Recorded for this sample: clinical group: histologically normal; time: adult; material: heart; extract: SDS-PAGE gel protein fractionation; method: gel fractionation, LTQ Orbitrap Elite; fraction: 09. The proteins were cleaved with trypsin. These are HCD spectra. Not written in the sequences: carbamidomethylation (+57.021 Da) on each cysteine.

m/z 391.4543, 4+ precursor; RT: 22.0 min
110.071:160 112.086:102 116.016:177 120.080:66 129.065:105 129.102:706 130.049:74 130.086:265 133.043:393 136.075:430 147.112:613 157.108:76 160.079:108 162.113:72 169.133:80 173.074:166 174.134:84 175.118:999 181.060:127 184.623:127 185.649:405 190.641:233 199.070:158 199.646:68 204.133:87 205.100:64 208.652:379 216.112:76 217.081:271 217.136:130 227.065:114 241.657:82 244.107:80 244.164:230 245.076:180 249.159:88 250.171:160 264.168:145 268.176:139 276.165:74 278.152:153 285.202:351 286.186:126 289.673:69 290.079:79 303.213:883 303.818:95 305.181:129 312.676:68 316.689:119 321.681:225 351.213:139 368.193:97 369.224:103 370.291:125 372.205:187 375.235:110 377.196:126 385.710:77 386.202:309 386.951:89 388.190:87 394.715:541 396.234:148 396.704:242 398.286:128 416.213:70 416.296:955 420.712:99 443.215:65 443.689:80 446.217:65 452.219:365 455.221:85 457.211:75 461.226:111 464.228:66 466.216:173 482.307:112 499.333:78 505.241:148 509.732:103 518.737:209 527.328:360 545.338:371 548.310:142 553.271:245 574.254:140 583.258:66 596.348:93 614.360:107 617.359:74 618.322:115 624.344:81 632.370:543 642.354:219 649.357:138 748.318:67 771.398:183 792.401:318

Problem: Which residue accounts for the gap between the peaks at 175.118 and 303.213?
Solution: The residue mass of lysine (K) is 128.095, which matches the gap of 128.095.

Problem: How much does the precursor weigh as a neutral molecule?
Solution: In daltons, 1561.788, from (m/z − 1.00728) × 4.

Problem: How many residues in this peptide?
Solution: The peptide is 12 residues long.

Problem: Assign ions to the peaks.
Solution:
* 175.118 = y1 +R
* 303.213 = y2 +K
* 416.296 = y3 +L
* 208.652 = y3 2+
* 545.338 = y4 +E
* 632.370 = y5 +S
* 316.689 = y5 2+
* 792.401 = y6 +C
* 396.704 = y6 2+
* 461.226 = y7 2+ +E
* 518.737 = y8 2+ +D
* 583.258 = y9 2+ +E
* 285.202 = b2 +RK
* 398.286 = b3 +L
* 199.646 = b3 2+
* 527.328 = b4 +E
* 264.168 = b4 2+
* 642.354 = b5 +D
* 321.681 = b5 2+
* 771.398 = b6 +E
* 386.202 = b6 2+
* 466.216 = b7 2+ +C
* 509.732 = b8 2+ +S
* 574.254 = b9 2+ +E
* 157.108 = y1-H2O
* 286.186 = y2-NH3
* 614.360 = y5-H2O
* 388.190 = y6-NH3 2+
* 452.219 = y7-H2O 2+
* 268.176 = b2-NH3
* 190.641 = b3-H2O 2+
* 624.344 = b5-H2O
* 312.676 = b5-H2O 2+
* 377.196 = b6-H2O 2+
* 457.211 = b7-H2O 2+
* 370.291 = a3
* 499.333 = a4
* 386.951 = precursor-H2O 4+
* 199.070 = internal SE-H2O
* 217.081 = internal SE
* 227.065 = internal ED-H2O
* 245.076 = internal ED
* 290.079 = internal EC
* 112.086 = immonium R-NH3
* 133.043 = immonium C(cam)

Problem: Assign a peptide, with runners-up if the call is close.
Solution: RKLEDECSELKR
Posterior probability: 0.99
Could also be: none in contention

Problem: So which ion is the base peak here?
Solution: The ion observed at m/z 175.118 is y1. It represents the last residue (R), charge 1+.

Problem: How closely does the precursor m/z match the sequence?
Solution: The calculated m/z equals 391.4543; accordingly, the error equals -0.1 ppm.

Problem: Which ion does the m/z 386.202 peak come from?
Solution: The peak at m/z 386.202 belongs to b6 2+, i.e. the first 6 residues (RKLEDE), charge 2+.